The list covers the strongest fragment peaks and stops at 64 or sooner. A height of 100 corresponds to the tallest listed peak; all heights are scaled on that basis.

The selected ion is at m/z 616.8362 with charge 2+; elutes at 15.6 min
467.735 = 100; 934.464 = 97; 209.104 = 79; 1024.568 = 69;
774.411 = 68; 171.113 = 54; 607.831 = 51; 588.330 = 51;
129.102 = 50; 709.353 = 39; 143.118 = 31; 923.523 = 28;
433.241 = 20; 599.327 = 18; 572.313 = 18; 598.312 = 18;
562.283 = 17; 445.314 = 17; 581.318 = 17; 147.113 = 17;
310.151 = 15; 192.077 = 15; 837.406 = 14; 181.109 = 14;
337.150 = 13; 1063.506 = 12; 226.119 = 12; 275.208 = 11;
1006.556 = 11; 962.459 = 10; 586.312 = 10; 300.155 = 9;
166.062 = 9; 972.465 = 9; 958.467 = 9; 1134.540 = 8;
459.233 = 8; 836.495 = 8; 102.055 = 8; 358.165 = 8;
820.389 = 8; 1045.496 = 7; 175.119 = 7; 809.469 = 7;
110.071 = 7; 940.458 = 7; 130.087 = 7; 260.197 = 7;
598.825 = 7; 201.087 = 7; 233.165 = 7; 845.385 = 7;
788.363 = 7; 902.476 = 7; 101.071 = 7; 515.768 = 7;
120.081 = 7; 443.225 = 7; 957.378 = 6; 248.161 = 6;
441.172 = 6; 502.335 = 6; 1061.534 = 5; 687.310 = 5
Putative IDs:
* AHTSYLDGLKK (confidence 99%)
Elemental formula: C55H89N15O17; Precursor error: +1.4 ppm; Backbone bonds with an ion: 8 of 10; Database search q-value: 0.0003; From protein: Phenylalanine 4-monooxygenase (Celly_0690, F0RBQ8); Position in protein: 51-61; Observed mass: 1231.658 Da; Order taken from the database: Y5-D7
Ion assignments:
110.071 Imm-H
129.102 y1-H2O
130.087 y1-NH3
147.113 y1
181.109 a2
209.104 b2
275.208 y2
310.151 b3
445.314 y4
572.313 y10-H2O++
581.318 y10++
607.831 p-H2O++
788.363 b7
836.495 y7
845.385 b8
923.523 y8
940.458 b9-H2O
958.467 b9
1006.556 y9-H2O
1024.568 y9

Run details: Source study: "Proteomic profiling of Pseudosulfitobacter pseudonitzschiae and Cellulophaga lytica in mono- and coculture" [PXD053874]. The study's record names Cellulophaga lytica and Pseudosulfitobacter pseudonitzschiae. The sample: material: cells from agar colonies; medium: RMAR agar (1.2% agar). Enzyme: trypsin. Spectra from Orbitrap Exploris 480, fragmentation method HCD.